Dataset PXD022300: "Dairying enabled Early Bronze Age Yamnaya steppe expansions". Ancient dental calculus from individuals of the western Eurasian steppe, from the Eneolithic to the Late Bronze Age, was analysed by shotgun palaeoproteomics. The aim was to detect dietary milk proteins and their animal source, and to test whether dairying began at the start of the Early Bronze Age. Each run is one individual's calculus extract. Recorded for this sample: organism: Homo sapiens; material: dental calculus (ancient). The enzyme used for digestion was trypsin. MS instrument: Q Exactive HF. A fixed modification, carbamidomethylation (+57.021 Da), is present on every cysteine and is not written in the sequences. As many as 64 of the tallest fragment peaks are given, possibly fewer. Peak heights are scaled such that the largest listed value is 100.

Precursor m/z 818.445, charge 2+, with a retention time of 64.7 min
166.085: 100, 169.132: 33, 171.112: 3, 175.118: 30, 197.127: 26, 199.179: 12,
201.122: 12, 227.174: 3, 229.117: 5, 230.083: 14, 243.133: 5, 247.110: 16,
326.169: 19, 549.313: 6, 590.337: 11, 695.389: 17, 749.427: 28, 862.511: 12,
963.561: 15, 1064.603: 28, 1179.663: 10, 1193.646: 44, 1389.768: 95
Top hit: VM[Oxidation]PVETTISIVFQR - near certain, 99%
Modifications: oxidation on M2
Chemical formula: C73H122N18O22S
Share of listed intensity explained: 71%
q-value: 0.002
Neutral mass: 1634.875 Da
Residues the ladder does not order: V1-M2, P3-V4, S9-I10, V11-Q13
Interpreted peaks: internal PV-CO (169.13) | y1 (175.12) | internal PV (197.13) | internal IS (201.12) | internal VE (229.12) | b2 (247.11) | internal PVE (326.17) | y4 (549.31) | y12²⁺ (695.39) | y6 (749.43) | y7 (862.51) | y8 (963.56) | y9 (1064.60) | y10 (1193.65) | y12 (1389.77)